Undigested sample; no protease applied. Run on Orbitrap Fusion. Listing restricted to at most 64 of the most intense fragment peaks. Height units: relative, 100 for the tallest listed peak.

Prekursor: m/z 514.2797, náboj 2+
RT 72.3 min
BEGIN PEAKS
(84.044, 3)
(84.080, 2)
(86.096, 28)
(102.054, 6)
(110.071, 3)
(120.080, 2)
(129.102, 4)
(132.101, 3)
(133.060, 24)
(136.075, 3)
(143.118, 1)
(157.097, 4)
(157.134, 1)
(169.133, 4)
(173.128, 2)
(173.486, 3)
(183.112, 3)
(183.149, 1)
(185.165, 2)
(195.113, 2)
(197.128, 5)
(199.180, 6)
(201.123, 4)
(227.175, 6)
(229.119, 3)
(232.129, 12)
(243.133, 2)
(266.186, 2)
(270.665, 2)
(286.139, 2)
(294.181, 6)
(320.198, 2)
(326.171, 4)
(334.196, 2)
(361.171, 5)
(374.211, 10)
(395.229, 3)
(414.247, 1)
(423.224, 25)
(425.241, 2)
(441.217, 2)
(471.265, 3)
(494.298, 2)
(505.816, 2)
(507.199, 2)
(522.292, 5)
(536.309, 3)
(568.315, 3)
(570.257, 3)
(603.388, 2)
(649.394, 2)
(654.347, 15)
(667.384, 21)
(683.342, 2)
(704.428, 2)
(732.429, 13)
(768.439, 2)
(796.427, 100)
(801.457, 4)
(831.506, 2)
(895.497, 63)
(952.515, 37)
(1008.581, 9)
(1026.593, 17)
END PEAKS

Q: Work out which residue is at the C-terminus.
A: Glycine, written G.

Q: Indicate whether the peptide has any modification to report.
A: Yes, it is modified: oxidation on M3.

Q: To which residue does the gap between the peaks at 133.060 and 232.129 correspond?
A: Measured gap 99.069 versus residue mass 99.068: a match to valine (V).

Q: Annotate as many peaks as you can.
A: y2 133.060 | y3 232.129 | y4 361.171 | y7 654.347 | b2 227.175 | b3 374.211 | b4 471.265 | b5 568.315 | b6 667.384 | b7 796.427 | b8 895.497 | b9 952.515 | b6-CH4SO 603.388 | b7-CH4SO 732.429 | a2 199.180 | int VG-CO 129.102 | int VG 157.097 | int PV-CO 169.133 | int PP 195.113 | int PV 197.128 | int VE-CO 201.123 | int VE 229.119 | int EVG 286.139 | int PPV 294.181 | int PVE 326.171 | int PPVE 423.224 | int PVEV 425.241 | int M[Oxidation]PPV 441.217 | int PPVEV 522.292 | imm E-H2O 84.044 | imm L/I 86.096 | imm E 102.054

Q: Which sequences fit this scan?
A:
1. LLM[Oxidation]PPVEVGG | secure

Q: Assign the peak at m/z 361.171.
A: That peak, m/z 361.171, is y4: the last 4 residues (EVGG), charge 1+.